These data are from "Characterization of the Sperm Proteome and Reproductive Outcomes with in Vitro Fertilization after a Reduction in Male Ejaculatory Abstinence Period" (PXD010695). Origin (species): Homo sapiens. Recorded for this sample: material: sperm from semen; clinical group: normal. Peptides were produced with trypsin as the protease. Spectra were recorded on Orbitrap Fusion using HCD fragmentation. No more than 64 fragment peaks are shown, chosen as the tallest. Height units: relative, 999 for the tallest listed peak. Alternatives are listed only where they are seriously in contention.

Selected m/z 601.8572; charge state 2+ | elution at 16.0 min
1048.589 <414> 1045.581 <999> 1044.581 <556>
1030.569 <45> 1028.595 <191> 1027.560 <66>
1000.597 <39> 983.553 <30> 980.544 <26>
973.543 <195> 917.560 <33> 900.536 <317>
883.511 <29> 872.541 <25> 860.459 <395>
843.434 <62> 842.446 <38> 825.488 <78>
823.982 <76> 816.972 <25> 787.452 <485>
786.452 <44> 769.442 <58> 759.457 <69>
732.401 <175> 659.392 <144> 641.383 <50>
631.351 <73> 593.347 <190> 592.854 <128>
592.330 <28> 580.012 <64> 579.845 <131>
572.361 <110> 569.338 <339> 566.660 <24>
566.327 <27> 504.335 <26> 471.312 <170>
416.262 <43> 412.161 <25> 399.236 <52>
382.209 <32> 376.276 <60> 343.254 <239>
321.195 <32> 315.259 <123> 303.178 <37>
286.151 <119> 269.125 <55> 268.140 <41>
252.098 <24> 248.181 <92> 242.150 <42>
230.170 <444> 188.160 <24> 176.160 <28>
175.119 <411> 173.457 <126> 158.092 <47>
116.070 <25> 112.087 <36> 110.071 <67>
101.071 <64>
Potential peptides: {"(+229.16)-LQTSQLQR": "firm, 99%"}
Theoretical neutral mass: 1201.6982 Da | Backbone bonds with an ion: 7 of 7 | Protein match: Trafficking protein particle complex subunit 13 (TRAPPC13, A5PLN9) | Taxon: Homo sapiens | Measured neutral mass: 1201.700 Da
Assigned peaks: y1 = 175.12; y2 = 303.18; y3 = 416.26; y5 = 631.35; y6 = 732.40; y7 = 860.46; b1 = 343.25; b2 = 471.31; b3 = 572.36; b4 = 659.39; b5 = 787.45; b6 = 900.54; b7 = 1028.60; y1-NH3 = 158.09; y2-NH3 = 286.15; y3-NH3 = 399.24; y7-H2O = 842.45; y7-NH3 = 843.43; b4-H2O = 641.38; b5-H2O = 769.44; b6-NH3 = 883.51; a1 = 315.26; a5 = 759.46; a6 = 872.54; a7 = 1000.60; prec-H2O++ = 592.85; prec-NH3++ = 593.35; int(QL) = 242.15; imm(Q) = 101.07; imm(R-NH3) = 112.09; whole tag = 230.17